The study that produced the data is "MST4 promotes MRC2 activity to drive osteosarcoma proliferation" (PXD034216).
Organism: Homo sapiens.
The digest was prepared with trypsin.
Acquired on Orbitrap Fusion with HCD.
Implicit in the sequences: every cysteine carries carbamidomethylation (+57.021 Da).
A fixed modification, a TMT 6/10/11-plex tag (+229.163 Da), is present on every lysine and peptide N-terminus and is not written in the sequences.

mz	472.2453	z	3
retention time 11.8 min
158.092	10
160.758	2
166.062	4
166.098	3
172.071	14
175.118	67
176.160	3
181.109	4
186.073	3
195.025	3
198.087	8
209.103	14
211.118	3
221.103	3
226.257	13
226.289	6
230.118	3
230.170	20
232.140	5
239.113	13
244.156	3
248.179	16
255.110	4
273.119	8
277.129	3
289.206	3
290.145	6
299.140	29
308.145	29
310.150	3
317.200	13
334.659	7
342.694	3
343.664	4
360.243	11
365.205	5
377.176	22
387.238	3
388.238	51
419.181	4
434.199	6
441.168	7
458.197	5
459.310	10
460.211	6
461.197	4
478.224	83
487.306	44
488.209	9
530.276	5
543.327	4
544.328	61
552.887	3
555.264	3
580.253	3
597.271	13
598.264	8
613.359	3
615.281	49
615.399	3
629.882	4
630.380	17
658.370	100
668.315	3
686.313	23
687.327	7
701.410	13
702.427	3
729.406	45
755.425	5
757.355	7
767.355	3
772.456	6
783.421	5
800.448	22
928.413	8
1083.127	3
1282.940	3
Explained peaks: y1-NH3 (158.092); internal GN (172.071); y1 (175.118); internal AH-CO (181.109); internal AH (209.103); internal HT-CO (211.118); internal HT-H2O (221.103); tag ion (230.170); internal HT (239.113); y2-NH3 (273.119); a1 (289.206); y2 (290.145); y5-H2O++ (299.140); y5++ (308.145); internal AHT (310.150); b1 (317.200); y6-H2O++ (334.659); y6++ (343.664); a2 (360.243); y3 (377.176); b2 (388.238); internal HTSD (441.168); a3 (459.310); y4-H2O (460.211); y4-NH3 (461.197); y4 (478.224); b3 (487.306); b4 (544.328); y5-H2O (597.271); y5 (615.281); b5 (658.370); y6-H2O (668.315); y6 (686.313); a6 (701.410); b6 (729.406); y7 (757.355); b7-NH3 (783.421); b7 (800.448); y9 (928.413)
Plausible peptides: {"SAVGNAAHTSDR": 0.99}
Molecular formula: C54[13C]4H96N19[15N]O21 | Theoretical neutral mass: 1413.7163 Da | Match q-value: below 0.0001 | Source protein: Breast cancer anti-estrogen resistance protein 1 (BCAR1, P56945) | Position in protein: 524-535 | Neutral mass: 1413.714 Da | Residues the ladder does not order: none